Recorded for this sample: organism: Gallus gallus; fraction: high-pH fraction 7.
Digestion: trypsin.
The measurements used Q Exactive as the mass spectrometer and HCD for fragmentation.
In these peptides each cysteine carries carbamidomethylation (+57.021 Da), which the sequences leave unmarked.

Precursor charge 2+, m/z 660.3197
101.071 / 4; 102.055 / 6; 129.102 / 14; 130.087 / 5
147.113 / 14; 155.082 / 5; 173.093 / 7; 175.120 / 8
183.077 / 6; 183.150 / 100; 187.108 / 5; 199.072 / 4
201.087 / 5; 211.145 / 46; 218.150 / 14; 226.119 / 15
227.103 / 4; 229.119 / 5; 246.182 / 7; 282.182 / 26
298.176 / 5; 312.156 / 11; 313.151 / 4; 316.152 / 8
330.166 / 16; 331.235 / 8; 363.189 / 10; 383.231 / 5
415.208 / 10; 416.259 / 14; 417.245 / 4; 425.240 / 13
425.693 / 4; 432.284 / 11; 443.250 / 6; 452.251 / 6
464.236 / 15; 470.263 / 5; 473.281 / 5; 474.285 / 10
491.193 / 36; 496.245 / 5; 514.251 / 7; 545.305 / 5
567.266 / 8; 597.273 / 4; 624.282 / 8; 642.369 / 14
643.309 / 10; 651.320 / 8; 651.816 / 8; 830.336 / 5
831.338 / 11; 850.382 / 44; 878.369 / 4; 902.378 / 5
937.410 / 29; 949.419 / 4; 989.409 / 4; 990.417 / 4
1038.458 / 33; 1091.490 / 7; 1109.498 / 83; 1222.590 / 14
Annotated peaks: 147.113 = y1, 363.189 = y3, 624.282 = y6, 850.382 = y8, 425.693 = y8 2+, 937.410 = y9, 1038.458 = y10, 1109.498 = y11, 1222.590 = y12, 211.145 = b2, 282.182 = b3, 383.231 = b4, 470.263 = b5, 129.102 = y1-H2O, 130.087 = y1-NH3, 1091.490 = y11-H2O, 452.251 = b5-H2O, 183.150 = a2, 651.320 = prec-H2O 2+, 651.816 = prec-NH3 2+, 155.082 = int(AT-H2O), 173.093 = int(AT), 227.103 = int(PE), 102.055 = imm(E)
Peptide matches: {"PIATSPESSSSEK": 0.99}
Mods: none
Mass error: -0.3 ppm
Cleavages seen: 8 of 12
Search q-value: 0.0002
Protein: E3 ubiquitin-protein ligase listerin (LTN1, E1C231)
Measured neutral mass: 1318.625 Da